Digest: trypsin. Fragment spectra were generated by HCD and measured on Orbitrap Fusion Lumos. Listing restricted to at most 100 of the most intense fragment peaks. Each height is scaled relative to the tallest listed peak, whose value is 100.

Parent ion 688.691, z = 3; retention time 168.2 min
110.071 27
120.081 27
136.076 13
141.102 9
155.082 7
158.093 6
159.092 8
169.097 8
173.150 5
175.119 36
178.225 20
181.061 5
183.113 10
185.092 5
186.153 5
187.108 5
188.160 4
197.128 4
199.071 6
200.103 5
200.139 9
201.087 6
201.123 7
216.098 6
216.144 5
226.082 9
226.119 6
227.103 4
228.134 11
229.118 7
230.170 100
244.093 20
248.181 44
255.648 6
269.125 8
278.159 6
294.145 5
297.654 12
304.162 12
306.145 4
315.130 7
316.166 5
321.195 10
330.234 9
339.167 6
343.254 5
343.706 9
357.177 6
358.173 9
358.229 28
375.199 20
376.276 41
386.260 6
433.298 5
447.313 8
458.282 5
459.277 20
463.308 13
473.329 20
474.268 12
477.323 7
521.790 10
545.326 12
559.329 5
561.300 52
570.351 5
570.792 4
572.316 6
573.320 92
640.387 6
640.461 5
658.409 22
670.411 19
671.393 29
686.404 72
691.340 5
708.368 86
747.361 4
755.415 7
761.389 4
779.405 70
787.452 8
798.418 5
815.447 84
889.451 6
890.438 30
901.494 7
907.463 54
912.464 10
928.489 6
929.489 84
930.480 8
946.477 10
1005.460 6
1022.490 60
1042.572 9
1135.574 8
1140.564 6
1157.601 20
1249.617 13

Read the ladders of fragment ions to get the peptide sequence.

The precursor is at m/z 688.691, its charge is 3+, and its neutral mass is 2063.051 Da.

Reading from the C-terminal end, the y series starts at water plus a proton (19.018):
y1 175.119: +156.101 = R
y2 304.162: +129.043 = E
y3 375.199: +71.037 = A
y4 474.268: +99.069 = V
y5 561.300: +87.032 = S
y6 708.368: +147.068 = F
y7 779.405: +71.037 = A
y8 907.463: +128.058 = Q
y9 1022.490: +115.027 = D
y10 1135.574: +113.084 = L/I
y11 1249.617: +114.043 = N
Gap from the last y ion to MH+: 814.44 = an unread stretch

b series, read from the N-terminus, starting from a proton (1.007):
b1 358.229: +357.222 = Q with the terminal +229.16
b2 459.277: +101.048 = T
b3 573.320: +114.043 = N
b4 686.404: +113.084 = L/I
b5 815.447: +129.043 = E
b6 929.489: +114.042 = N
b7 1042.572: +113.083 = L/I
b8 1157.601: +115.029 = D

Sequence matched: [+229.1629]-QTNLENLDQAFSVAER (theoretical mass 2063.049 Da). The masses do not tell L from I, so that choice is not read from the ladders.

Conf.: 0.99
Assigned peaks:
230.170 cleaved tag
573.320 b3
708.368 y6
929.489 b6
815.447 b5
686.404 b4
779.405 y7
1022.490 y9
907.463 y8
561.300 y5
175.119 y1
890.438 y8-NH3
358.229 b1
120.081 imm F
658.409 a4
1157.601 b8
459.277 b2
244.093 EN internal
375.199 y3
1249.617 y11
545.326 a3
304.162 y2
474.268 y4
228.134 NL internal
912.464 b6-NH3
226.082 EN-H2O internal
200.139 NL-CO internal
1042.572 b7
330.234 a1
358.173 y3-NH3
169.097 SV-H2O internal
1135.574 y10
787.452 a5
901.494 a6
315.130 DQA internal
229.118 LD internal
201.123 LD-CO internal
1005.460 y9-NH3
201.087 AE internal
1140.564 b8-NH3
357.177 NLE internal
889.451 y8-H2O
339.167 NLE-H2O internal
158.093 y1-NH3
216.098 TN internal
691.340 y6-NH3
187.108 SV internal
200.103 QA internal
798.418 b5-NH3
306.145 AFS internal
761.389 y7-H2O